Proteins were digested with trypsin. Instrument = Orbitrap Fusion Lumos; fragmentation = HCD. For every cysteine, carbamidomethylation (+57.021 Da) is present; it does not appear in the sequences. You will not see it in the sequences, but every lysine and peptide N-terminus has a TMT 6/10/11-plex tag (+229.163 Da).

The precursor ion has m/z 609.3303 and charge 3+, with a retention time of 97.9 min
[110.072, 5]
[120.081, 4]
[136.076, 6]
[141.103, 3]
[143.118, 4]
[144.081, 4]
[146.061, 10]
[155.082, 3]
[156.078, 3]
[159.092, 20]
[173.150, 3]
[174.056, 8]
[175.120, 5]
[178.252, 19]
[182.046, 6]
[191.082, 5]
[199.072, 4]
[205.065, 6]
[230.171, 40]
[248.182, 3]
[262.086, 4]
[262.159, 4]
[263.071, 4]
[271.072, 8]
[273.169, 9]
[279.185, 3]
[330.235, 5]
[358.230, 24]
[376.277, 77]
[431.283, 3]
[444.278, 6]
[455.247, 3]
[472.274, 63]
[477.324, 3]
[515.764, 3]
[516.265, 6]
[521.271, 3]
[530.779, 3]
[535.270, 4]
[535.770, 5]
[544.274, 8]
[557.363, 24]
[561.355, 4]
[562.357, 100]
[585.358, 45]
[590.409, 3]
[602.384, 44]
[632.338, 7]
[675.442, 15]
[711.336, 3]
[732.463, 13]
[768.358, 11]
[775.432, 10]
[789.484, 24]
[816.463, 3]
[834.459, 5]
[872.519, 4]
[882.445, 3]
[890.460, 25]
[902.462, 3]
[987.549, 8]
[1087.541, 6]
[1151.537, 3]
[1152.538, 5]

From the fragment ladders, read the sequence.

The precursor sits at m/z 609.3303 with charge 3+, so the neutral mass is 1824.969 Da.

y series, C-terminal residue first, counted from water plus a proton (19.018):
y1 376.277: +357.259 = K(+229.16)
y2 562.357: +186.080 = W
y3 675.442: +113.085 = L/I
y4 732.463: +57.021 = G
y5 789.484: +57.021 = G
Mass difference, last y ion to MH+: 1036.49 = an unread stretch

b series, N-terminal end first, starting from the mass of a proton (1.007):
b1 358.230: +357.223 = Q with the terminal +229.16
b2 472.274: +114.044 = N
b3 585.358: +113.084 = L/I
b4 775.432: +190.074 = W(+3.99)
b5 890.460: +115.028 = D
b(n) 1151.537: +261.077 = a gap that fits C(+57.02) + T, or M(+15.99) + N (order open)
The last b ion falls 656.43 short of MH+ minus water, which corresponds to an unread stretch

Between the cleavages of b 890.460 and y 789.484, by the precursor mass: 147.04 = M(+15.99)

The peptide in the match is QNIW[Trp->Kynurenin]DM[Oxidation]GGLWK, at 1824.960 Da by calculation. The ladders do not distinguish L from I.

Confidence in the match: 90%
Peak annotations: y2 = 562.357 | y1 = 376.277 | b2 = 472.274 | b3 = 585.358 | tag ion = 230.171 | b5 = 890.460 | b1 = 358.230 | a3 = 557.363 | y5 = 789.484 | W immonium = 159.092 | y3 = 675.442 | y4 = 732.463 | b4 = 775.432 | y2-NH3++ = 273.169 | y7-CH4SO = 987.549 | int M[Oxidation]G = 205.065 | b8-CH4SO = 1087.541 | a2 = 444.278 | a1 = 330.235 | int M[Oxidation]GG = 262.086 | y6-CH4SO = 872.519 | int DM[Oxidation] = 263.071 | b8 = 1151.537 | b2-NH3 = 455.247